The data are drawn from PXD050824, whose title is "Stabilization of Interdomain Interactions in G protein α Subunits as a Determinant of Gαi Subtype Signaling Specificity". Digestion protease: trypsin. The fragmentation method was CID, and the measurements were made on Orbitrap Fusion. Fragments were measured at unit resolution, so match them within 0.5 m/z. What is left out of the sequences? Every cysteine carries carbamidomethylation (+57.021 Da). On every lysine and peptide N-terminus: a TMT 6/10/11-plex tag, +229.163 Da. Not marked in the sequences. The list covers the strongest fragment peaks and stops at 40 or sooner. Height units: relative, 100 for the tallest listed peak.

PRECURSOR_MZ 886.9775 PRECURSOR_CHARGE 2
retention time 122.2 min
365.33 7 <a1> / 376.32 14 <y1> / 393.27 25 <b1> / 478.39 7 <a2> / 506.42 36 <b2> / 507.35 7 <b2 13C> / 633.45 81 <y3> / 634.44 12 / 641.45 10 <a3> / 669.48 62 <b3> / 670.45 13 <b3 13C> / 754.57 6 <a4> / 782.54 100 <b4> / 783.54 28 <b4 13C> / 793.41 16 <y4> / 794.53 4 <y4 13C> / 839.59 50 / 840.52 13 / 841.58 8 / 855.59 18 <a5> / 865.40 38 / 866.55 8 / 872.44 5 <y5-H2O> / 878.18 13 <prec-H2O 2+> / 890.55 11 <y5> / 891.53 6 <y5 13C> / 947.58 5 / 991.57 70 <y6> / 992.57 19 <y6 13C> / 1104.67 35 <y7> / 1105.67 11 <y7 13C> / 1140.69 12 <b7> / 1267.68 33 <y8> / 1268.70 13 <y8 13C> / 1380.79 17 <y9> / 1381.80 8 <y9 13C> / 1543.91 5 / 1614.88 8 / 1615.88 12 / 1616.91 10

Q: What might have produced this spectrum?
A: YLYLTPCPCK (confidence 99%)

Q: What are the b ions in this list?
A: b1, b2, b3, b4 and b7.

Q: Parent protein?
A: Amphoterin-induced protein 2 (AMIGO2, Q86SJ2), residues 416 to 425.

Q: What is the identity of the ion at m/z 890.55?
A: The ion at m/z 890.55 is y5, corresponding to the last 5 residues (PCPCK), charge 1+.

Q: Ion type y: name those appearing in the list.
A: y1, y3, y4, y5, y6, y7, y8 and y9.